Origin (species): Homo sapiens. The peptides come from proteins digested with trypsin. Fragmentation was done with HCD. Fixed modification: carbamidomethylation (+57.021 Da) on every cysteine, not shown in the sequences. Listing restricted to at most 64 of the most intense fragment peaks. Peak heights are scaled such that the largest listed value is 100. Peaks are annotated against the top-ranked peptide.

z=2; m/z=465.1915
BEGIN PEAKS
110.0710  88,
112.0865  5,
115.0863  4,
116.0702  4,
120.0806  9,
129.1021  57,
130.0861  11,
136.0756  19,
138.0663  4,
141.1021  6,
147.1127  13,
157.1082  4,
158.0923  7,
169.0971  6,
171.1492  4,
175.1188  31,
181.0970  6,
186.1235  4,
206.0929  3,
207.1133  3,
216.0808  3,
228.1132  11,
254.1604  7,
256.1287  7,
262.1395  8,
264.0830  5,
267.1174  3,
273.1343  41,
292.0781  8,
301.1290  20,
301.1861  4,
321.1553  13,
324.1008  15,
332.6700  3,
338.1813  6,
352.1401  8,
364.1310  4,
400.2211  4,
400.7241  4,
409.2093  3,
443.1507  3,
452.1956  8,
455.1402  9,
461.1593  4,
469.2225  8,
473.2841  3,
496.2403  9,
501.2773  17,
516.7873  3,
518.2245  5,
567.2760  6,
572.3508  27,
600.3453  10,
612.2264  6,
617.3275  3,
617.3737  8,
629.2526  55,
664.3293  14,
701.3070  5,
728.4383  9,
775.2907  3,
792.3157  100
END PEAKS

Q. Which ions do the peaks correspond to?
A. Imm-H 110.0710; Imm-R-17 112.0865; Imm-Y 136.0756; y1-18 157.1082; y1-17 158.0923; y1 175.1188; CM-28 internal 264.0830; a2 273.1343; CM internal 292.0781; b2 301.1290; y2-17 321.1553; YC internal 324.1008; y2 338.1813; b3-18 443.1507; y3-17 452.1956; YCM internal 455.1402; b3 461.1593; y3 469.2225; y4-17 612.2264; y4 629.2526; y5-17 775.2907; y5 792.3157

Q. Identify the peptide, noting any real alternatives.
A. HYCMYR
Posterior probability: 0.99
Competing matches: n/a

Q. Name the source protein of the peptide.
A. Rho GTPase-activating protein 10 (ARHGAP10, A1A4S6), residues 289 to 294.

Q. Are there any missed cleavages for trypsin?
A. No missed cleavages.